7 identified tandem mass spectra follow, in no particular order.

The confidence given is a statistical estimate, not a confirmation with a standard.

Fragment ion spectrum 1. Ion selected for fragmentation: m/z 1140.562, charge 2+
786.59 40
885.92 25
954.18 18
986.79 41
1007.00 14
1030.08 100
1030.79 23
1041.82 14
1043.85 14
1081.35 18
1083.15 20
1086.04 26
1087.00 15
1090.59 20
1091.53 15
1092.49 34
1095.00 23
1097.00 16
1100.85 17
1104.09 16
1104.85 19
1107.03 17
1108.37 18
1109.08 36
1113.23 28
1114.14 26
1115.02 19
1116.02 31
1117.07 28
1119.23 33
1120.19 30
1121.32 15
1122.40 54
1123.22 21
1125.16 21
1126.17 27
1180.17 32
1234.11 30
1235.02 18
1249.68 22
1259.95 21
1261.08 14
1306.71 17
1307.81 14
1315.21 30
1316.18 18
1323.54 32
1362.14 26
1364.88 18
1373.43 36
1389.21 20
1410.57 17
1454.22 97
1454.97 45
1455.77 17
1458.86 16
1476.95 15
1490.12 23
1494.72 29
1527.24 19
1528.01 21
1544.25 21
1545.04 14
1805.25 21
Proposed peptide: M(ox)GATVEWTESSVTVTGPPVSTK (90%)
What each peak is:
786.59 40 y8
885.92 25 y9
954.18 18 unassigned
986.79 41 y10
1007.00 14 unassigned
1030.08 100 unassigned
1030.79 23 unassigned
1041.82 14 unassigned
1043.85 14 unassigned
1081.35 18 unassigned
1083.15 20 unassigned
1086.04 26 y11
1087.00 15 y11 M+1
1090.59 20 b10-18
1091.53 15 b10-18 M+1
1092.49 34 unassigned
1095.00 23 unassigned
1097.00 16 unassigned
1100.85 17 unassigned
1104.09 16 unassigned
1104.85 19 unassigned
1107.03 17 unassigned
1108.37 18 unassigned
1109.08 36 unassigned
1113.23 28 unassigned
1114.14 26 unassigned
1115.02 19 unassigned
1116.02 31 unassigned
1117.07 28 unassigned
1119.23 33 unassigned
1120.19 30 unassigned
1121.32 15 unassigned
1122.40 54 unassigned
1123.22 21 unassigned
1125.16 21 unassigned
1126.17 27 unassigned
1180.17 32 unassigned
1234.11 30 unassigned
1235.02 18 unassigned
1249.68 22 unassigned
1259.95 21 y13
1261.08 14 y13 M+1
1306.71 17 unassigned
1307.81 14 unassigned
1315.21 30 unassigned
1316.18 18 unassigned
1323.54 32 unassigned
1362.14 26 unassigned
1364.88 18 unassigned
1373.43 36 unassigned
1389.21 20 y14
1410.57 17 unassigned
1454.22 97 unassigned
1454.97 45 unassigned
1455.77 17 unassigned
1458.86 16 unassigned
1476.95 15 b14-18
1490.12 23 y15
1494.72 29 unassigned
1527.24 19 unassigned
1528.01 21 unassigned
1544.25 21 unassigned
1545.04 14 unassigned
1805.25 21 y17

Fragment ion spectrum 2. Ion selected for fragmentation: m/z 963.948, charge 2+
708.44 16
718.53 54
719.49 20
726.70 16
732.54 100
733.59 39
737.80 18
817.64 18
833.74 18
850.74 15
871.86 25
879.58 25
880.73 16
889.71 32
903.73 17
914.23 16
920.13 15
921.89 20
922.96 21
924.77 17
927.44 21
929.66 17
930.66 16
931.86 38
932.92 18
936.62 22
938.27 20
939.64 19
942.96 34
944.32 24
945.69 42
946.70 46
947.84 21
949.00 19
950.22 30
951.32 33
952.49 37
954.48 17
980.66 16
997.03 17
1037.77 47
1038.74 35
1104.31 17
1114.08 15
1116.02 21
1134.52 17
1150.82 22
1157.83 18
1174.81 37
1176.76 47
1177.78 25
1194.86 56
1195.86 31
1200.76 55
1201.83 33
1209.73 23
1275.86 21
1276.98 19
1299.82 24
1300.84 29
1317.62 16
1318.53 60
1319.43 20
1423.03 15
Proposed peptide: NFENFTDQNVGNADLTK (90%)
What each peak is:
708.44 16 unassigned
718.53 54 y7
719.49 20 y7 M+1
726.70 16 unassigned
732.54 100 unassigned
733.59 39 unassigned
737.80 18 unassigned
817.64 18 y8
833.74 18 y15^2
850.74 15 unassigned
871.86 25 unassigned
879.58 25 unassigned
880.73 16 unassigned
889.71 32 unassigned
903.73 17 unassigned
914.23 16 unassigned
920.13 15 unassigned
921.89 20 unassigned
922.96 21 unassigned
924.77 17 unassigned
927.44 21 unassigned
929.66 17 unassigned
930.66 16 unassigned
931.86 38 y9
932.92 18 y9 M+1
936.62 22 unassigned
938.27 20 unassigned
939.64 19 unassigned
942.96 34 unassigned
944.32 24 unassigned
945.69 42 unassigned
946.70 46 unassigned
947.84 21 unassigned
949.00 19 unassigned
950.22 30 unassigned
951.32 33 unassigned
952.49 37 unassigned
954.48 17 unassigned
980.66 16 unassigned
997.03 17 unassigned
1037.77 47 unassigned
1038.74 35 unassigned
1104.31 17 unassigned
1114.08 15 unassigned
1116.02 21 unassigned
1134.52 17 unassigned
1150.82 22 unassigned
1157.83 18 unassigned
1174.81 37 y11
1176.76 47 unassigned
1177.78 25 unassigned
1194.86 56 unassigned
1195.86 31 unassigned
1200.76 55 unassigned
1201.83 33 unassigned
1209.73 23 b10
1275.86 21 y12
1276.98 19 y12 M+1
1299.82 24 unassigned
1300.84 29 unassigned
1317.62 16 unassigned
1318.53 60 unassigned
1319.43 20 unassigned
1423.03 15 y13

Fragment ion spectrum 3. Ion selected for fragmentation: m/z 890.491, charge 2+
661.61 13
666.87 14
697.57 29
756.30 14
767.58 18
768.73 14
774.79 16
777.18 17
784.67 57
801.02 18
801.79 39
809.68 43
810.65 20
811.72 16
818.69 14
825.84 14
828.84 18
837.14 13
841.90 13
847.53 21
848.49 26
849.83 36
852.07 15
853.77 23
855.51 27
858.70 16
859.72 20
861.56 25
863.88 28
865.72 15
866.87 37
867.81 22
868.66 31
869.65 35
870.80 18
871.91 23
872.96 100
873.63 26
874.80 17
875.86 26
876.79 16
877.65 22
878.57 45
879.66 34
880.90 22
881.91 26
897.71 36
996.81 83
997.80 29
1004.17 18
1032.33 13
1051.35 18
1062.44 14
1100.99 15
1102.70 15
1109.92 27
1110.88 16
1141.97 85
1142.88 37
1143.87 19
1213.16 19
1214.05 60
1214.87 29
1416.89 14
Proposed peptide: LNTNDLIVLSGGHTLGR (90%)
What each peak is:
661.61 13 unassigned
666.87 14 unassigned
697.57 29 y7
756.30 14 unassigned
767.58 18 b7-17 or y8-17
768.73 14 unassigned
774.79 16 unassigned
777.18 17 y15^2
784.67 57 y8 or b7
801.02 18 unassigned
801.79 39 unassigned
809.68 43 unassigned
810.65 20 unassigned
811.72 16 unassigned
818.69 14 unassigned
825.84 14 unassigned
828.84 18 unassigned
837.14 13 unassigned
841.90 13 unassigned
847.53 21 unassigned
848.49 26 unassigned
849.83 36 unassigned
852.07 15 unassigned
853.77 23 unassigned
855.51 27 unassigned
858.70 16 unassigned
859.72 20 unassigned
861.56 25 unassigned
863.88 28 unassigned
865.72 15 b8-18
866.87 37 unassigned
867.81 22 unassigned
868.66 31 unassigned
869.65 35 unassigned
870.80 18 unassigned
871.91 23 unassigned
872.96 100 unassigned
873.63 26 unassigned
874.80 17 unassigned
875.86 26 unassigned
876.79 16 unassigned
877.65 22 unassigned
878.57 45 unassigned
879.66 34 unassigned
880.90 22 unassigned
881.91 26 p-18^2
897.71 36 y9
996.81 83 y10
997.80 29 y10 M+1
1004.17 18 unassigned
1032.33 13 unassigned
1051.35 18 unassigned
1062.44 14 unassigned
1100.99 15 unassigned
1102.70 15 unassigned
1109.92 27 y11
1110.88 16 y11 M+1
1141.97 85 unassigned
1142.88 37 unassigned
1143.87 19 unassigned
1213.16 19 unassigned
1214.05 60 unassigned
1214.87 29 unassigned
1416.89 14 unassigned

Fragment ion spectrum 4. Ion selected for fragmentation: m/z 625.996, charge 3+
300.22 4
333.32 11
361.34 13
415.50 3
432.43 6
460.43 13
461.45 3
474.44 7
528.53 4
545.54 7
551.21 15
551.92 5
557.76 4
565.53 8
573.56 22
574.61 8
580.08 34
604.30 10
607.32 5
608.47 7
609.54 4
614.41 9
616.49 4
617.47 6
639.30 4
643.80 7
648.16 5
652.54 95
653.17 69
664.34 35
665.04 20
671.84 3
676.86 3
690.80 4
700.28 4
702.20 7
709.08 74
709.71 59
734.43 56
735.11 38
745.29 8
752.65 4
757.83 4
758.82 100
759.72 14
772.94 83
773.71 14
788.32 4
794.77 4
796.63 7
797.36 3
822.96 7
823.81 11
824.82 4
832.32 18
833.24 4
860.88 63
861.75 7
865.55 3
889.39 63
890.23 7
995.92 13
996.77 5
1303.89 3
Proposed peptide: VGGFVLPGPEEWPNLHK (99%)
What each peak is:
300.22 4 unassigned
333.32 11 a4
361.34 13 b4
415.50 3 unassigned
432.43 6 unassigned
460.43 13 b5
461.45 3 b5 M+1
474.44 7 unassigned
528.53 4 unassigned
545.54 7 unassigned
551.21 15 unassigned
551.92 5 unassigned
557.76 4 unassigned
565.53 8 unassigned
573.56 22 b6
574.61 8 b6 M+1
580.08 34 unassigned
604.30 10 unassigned
607.32 5 unassigned
608.47 7 y5
609.54 4 unassigned
614.41 9 unassigned
616.49 4 unassigned
617.47 6 unassigned
639.30 4 unassigned
643.80 7 unassigned
648.16 5 unassigned
652.54 95 y11^2
653.17 69 unassigned
664.34 35 unassigned
665.04 20 unassigned
671.84 3 unassigned
676.86 3 unassigned
690.80 4 unassigned
700.28 4 unassigned
702.20 7 unassigned
709.08 74 y12^2
709.71 59 unassigned
734.43 56 unassigned
735.11 38 unassigned
745.29 8 unassigned
752.65 4 unassigned
757.83 4 unassigned
758.82 100 y13^2
759.72 14 unassigned
772.94 83 unassigned
773.71 14 unassigned
788.32 4 unassigned
794.77 4 unassigned
796.63 7 unassigned
797.36 3 unassigned
822.96 7 unassigned
823.81 11 unassigned
824.82 4 unassigned
832.32 18 y14^2
833.24 4 unassigned
860.88 63 y15^2
861.75 7 unassigned
865.55 3 b16^2
889.39 63 y16^2
890.23 7 unassigned
995.92 13 unassigned
996.77 5 unassigned
1303.89 3 y11

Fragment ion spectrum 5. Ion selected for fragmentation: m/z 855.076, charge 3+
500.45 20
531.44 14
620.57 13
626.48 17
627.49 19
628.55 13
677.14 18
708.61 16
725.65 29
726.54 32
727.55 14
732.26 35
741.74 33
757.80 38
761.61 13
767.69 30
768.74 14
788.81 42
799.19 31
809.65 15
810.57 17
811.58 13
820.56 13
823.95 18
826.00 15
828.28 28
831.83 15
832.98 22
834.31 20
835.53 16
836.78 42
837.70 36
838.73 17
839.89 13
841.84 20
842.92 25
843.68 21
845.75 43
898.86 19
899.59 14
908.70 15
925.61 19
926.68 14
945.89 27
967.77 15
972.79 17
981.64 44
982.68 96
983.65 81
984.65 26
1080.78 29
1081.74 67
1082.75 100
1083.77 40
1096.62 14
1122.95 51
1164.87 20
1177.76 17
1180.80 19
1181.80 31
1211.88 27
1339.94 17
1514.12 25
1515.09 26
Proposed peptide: YRPSAWM(ox)TSQQEDLSFTSATLK (90%)
What each peak is:
500.45 20 unassigned
531.44 14 unassigned
620.57 13 y6
626.48 17 unassigned
627.49 19 unassigned
628.55 13 unassigned
677.14 18 b11^2
708.61 16 unassigned
725.65 29 unassigned
726.54 32 unassigned
727.55 14 unassigned
732.26 35 unassigned
741.74 33 b12^2
757.80 38 unassigned
761.61 13 b6
767.69 30 y7
768.74 14 y7 M+1
788.81 42 unassigned
799.19 31 b13^2
809.65 15 unassigned
810.57 17 unassigned
811.58 13 unassigned
820.56 13 unassigned
823.95 18 unassigned
826.00 15 unassigned
828.28 28 unassigned
831.83 15 unassigned
832.98 22 unassigned
834.31 20 unassigned
835.53 16 unassigned
836.78 42 unassigned
837.70 36 unassigned
838.73 17 unassigned
839.89 13 unassigned
841.84 20 unassigned
842.92 25 unassigned
843.68 21 unassigned
845.75 43 unassigned
898.86 19 unassigned
899.59 14 unassigned
908.70 15 b7
925.61 19 unassigned
926.68 14 unassigned
945.89 27 unassigned
967.77 15 y9
972.79 17 b16^2
981.64 44 unassigned
982.68 96 unassigned
983.65 81 unassigned
984.65 26 unassigned
1080.78 29 unassigned
1081.74 67 unassigned
1082.75 100 y10
1083.77 40 y10 M+1
1096.62 14 b9
1122.95 51 y20^2
1164.87 20 unassigned
1177.76 17 unassigned
1180.80 19 unassigned
1181.80 31 unassigned
1211.88 27 y11
1339.94 17 y12
1514.12 25 unassigned
1515.09 26 unassigned

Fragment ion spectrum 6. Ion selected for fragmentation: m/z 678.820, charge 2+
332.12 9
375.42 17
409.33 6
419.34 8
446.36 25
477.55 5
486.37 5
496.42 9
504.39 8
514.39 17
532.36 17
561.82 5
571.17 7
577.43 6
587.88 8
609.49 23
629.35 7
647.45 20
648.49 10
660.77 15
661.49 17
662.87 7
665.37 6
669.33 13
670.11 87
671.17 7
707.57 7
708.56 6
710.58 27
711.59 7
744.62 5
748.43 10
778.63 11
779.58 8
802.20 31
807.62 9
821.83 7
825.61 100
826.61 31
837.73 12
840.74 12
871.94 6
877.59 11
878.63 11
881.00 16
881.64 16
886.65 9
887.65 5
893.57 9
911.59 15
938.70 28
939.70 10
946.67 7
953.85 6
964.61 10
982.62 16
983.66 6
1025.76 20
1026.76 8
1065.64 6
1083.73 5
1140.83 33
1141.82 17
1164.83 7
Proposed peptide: SEDSLDTYATVR (99%)
What each peak is:
332.12 9 unassigned
375.42 17 y3
409.33 6 unassigned
419.34 8 b4
446.36 25 y4
477.55 5 unassigned
486.37 5 unassigned
496.42 9 unassigned
504.39 8 a5
514.39 17 b5-18
532.36 17 b5
561.82 5 unassigned
571.17 7 y10^2
577.43 6 unassigned
587.88 8 unassigned
609.49 23 y5
629.35 7 b6-18
647.45 20 b6
648.49 10 b6 M+1
660.77 15 unassigned
661.49 17 unassigned
662.87 7 unassigned
665.37 6 unassigned
669.33 13 unassigned
670.11 87 p-18^2
671.17 7 unassigned
707.57 7 unassigned
708.56 6 unassigned
710.58 27 y6
711.59 7 y6 M+1
744.62 5 unassigned
748.43 10 b7
778.63 11 unassigned
779.58 8 unassigned
802.20 31 unassigned
807.62 9 y7-18
821.83 7 unassigned
825.61 100 y7
826.61 31 y7 M+1
837.73 12 unassigned
840.74 12 unassigned
871.94 6 unassigned
877.59 11 unassigned
878.63 11 unassigned
881.00 16 unassigned
881.64 16 unassigned
886.65 9 unassigned
887.65 5 unassigned
893.57 9 b8-18
911.59 15 b8
938.70 28 y8
939.70 10 y8 M+1
946.67 7 unassigned
953.85 6 unassigned
964.61 10 b9-18
982.62 16 b9
983.66 6 b9 M+1
1025.76 20 y9
1026.76 8 y9 M+1
1065.64 6 b10-18
1083.73 5 b10
1140.83 33 y10
1141.82 17 y10 M+1
1164.83 7 b11-18

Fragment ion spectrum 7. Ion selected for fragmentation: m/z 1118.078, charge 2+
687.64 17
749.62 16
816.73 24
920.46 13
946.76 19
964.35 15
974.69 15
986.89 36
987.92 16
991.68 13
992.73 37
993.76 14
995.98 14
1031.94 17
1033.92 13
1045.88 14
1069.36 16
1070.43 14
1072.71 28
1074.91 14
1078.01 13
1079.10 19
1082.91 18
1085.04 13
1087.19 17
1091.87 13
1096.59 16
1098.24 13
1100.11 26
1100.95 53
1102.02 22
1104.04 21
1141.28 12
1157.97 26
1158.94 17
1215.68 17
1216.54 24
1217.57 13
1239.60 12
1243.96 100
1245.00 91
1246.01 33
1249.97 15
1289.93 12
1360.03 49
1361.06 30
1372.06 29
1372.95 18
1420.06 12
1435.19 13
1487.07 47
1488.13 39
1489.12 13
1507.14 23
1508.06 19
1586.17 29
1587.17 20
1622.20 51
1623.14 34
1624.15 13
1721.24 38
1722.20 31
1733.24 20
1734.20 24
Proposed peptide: GASVSIVDFDSGNGLETLNLVK (90%)
What each peak is:
687.64 17 y6
749.62 16 unassigned
816.73 24 y7
920.46 13 unassigned
946.76 19 unassigned
964.35 15 unassigned
974.69 15 unassigned
986.89 36 y9
987.92 16 y9 M+1
991.68 13 b10
992.73 37 unassigned
993.76 14 unassigned
995.98 14 unassigned
1031.94 17 unassigned
1033.92 13 unassigned
1045.88 14 unassigned
1069.36 16 unassigned
1070.43 14 unassigned
1072.71 28 unassigned
1074.91 14 unassigned
1078.01 13 unassigned
1079.10 19 unassigned
1082.91 18 y10-18
1085.04 13 unassigned
1087.19 17 unassigned
1091.87 13 unassigned
1096.59 16 unassigned
1098.24 13 unassigned
1100.11 26 unassigned
1100.95 53 y10
1102.02 22 y10 M+1
1104.04 21 unassigned
1141.28 12 unassigned
1157.97 26 y11
1158.94 17 y11 M+1
1215.68 17 unassigned
1216.54 24 unassigned
1217.57 13 unassigned
1239.60 12 unassigned
1243.96 100 unassigned
1245.00 91 y12
1246.01 33 y12 M+1
1249.97 15 b13
1289.93 12 b14-17
1360.03 49 y13
1361.06 30 y13 M+1
1372.06 29 unassigned
1372.95 18 unassigned
1420.06 12 b15
1435.19 13 unassigned
1487.07 47 unassigned
1488.13 39 unassigned
1489.12 13 unassigned
1507.14 23 y14
1508.06 19 y14 M+1
1586.17 29 unassigned
1587.17 20 unassigned
1622.20 51 y15
1623.14 34 y15 M+1
1624.15 13 unassigned
1721.24 38 y16
1722.20 31 y16 M+1
1733.24 20 unassigned
1734.20 24 unassigned

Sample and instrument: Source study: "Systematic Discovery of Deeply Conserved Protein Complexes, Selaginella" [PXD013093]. Material from Selaginella moellendorffii was analysed. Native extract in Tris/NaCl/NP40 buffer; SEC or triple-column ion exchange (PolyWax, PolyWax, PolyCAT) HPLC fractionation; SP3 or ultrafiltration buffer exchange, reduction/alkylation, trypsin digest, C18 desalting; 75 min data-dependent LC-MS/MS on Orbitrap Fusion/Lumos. The peptides come from proteins digested with trypsin. Data acquired on Orbitrap Fusion Lumos. Fragment tolerance: 0.5 m/z.